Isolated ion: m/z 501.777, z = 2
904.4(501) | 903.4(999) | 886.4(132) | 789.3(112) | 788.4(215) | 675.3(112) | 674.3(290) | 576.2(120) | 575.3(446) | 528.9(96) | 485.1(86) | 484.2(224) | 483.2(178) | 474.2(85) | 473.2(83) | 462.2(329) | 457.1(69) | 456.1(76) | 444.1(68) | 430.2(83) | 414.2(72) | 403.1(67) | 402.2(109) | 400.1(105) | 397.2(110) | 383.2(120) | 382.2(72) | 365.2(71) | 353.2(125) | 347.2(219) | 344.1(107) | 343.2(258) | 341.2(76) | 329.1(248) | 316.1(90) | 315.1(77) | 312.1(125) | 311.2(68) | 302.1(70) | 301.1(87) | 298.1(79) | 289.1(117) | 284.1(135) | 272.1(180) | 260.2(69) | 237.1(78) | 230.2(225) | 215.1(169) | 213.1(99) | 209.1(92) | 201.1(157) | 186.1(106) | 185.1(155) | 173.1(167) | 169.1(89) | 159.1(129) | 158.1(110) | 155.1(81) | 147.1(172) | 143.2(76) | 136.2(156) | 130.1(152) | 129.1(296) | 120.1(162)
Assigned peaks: 147.1: y1, 260.2: y2, 347.2: y3, 462.2: y4, 575.3: y5, 674.3: y6, 788.4: y7, 903.4: y8, 215.1: b2, 329.1: b3, 129.1: y1-H2O, 444.1: y4-H2O, 886.4: y8-NH3, 311.2: b3-H2O, 312.1: b3-NH3, 301.1: a3, 400.1: a4, 576.2: y5 13C, 675.3: y6 13C, 789.3: y7 13C, 904.4: y8 13C
Match: VN(deam)NVLDSLK
Certainty: 0.98
Not ruled out: n/a
Explained intensity: 50%; Observed mass: 1001.539 Da; Residues the ladder does not order: none

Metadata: Origin (species): Plasmodium berghei anka. The sample: strain: ANKA. Fragments were measured at unit resolution, so match them within 0.5 m/z.